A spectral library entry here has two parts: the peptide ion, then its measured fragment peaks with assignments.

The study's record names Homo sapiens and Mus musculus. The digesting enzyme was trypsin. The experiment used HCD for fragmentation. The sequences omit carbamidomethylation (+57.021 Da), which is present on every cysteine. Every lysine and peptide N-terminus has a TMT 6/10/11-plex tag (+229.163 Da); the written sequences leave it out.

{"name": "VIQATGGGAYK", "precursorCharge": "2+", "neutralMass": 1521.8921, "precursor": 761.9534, "MZ": [136.075,173.149,175.118,175.155,176.159,178.300,186.153,188.159,199.180,230.149,230.170,230.208,248.180,273.213,301.243,313.241,315.256,328.256,329.238,376.275,414.328,441.330,442.323,459.349,490.326,490.757,522.760,539.340,542.389,570.299,570.382,610.379,613.425,641.419,648.390,667.399,698.414,705.378,724.417,730.413,733.372,742.465,749.441,752.956,753.437,781.441,791.445,799.482,856.511,882.489,913.528,953.527,956.572,984.570,1063.579,1064.562,1081.582,1147.625,1165.639,1194.669,1293.740,1364.767,1365.767,1367.775], "rel": [7,3,6,3,5,3,3,5,3,2,100,2,5,3,37,2,2,2,60,31,6,2,31,3,3,6,3,15,4,2,31,5,4,15,4,7,3,2,8,2,2,9,4,2,4,20,3,4,5,19,7,17,3,6,4,5,13,4,4,19,4,9,17,13], "ion": ["Imm-Y","","","","","","","","","","cleaved tag","","","","a1","","","","b1","y1","a2","","b2","","","","","y2","a3","","b3","y3","a4","b4","","y4","","","y5","","","b5","","precursor-H2O²⁺","precursor-NH3²⁺","y6","","b6","b7","y7","b8","y8","a9","b9","y9-H2O","y9-NH3","y9","b10","","y10","","","",""]}
Estimated confidence: 99%